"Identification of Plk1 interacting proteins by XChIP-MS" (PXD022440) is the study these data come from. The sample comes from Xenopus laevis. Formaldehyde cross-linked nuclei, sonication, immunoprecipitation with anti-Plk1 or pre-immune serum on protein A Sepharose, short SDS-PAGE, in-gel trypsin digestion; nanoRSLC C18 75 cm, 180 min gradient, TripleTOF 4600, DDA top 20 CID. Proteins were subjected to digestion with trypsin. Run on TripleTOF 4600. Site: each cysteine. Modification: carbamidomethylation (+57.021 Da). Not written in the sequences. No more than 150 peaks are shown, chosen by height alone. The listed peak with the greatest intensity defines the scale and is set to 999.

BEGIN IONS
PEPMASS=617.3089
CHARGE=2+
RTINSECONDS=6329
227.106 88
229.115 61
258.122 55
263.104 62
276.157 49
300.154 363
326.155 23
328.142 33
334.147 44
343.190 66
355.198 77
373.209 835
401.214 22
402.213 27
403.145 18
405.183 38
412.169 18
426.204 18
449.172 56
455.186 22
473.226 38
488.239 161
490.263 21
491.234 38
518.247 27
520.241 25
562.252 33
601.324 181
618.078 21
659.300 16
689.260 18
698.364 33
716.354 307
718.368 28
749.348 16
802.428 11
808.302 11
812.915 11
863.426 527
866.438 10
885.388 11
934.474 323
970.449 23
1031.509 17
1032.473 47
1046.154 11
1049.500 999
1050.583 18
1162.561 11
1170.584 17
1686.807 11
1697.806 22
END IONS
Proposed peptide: ALDAFDLDPEK - 99%
Theoretical neutral mass: 1232.5925 Da
Mass error: +8.7 ppm
Bond coverage: 9 of 10
Protein match: Serine hydroxymethyltransferase (shmt2.L, Q6AXB3)
Measured neutral mass: 1232.603 Da
What each peak is:
276.157	y2
373.209	y3
488.239	y4
601.324	y5
716.354	y6
863.426	y7
934.474	y8
1049.500	y9
1162.561	y10
300.154	b3
355.198	y3-H2O
1032.473	y9-NH3
227.106	PE internal
263.104	FD internal
449.172	DAFD internal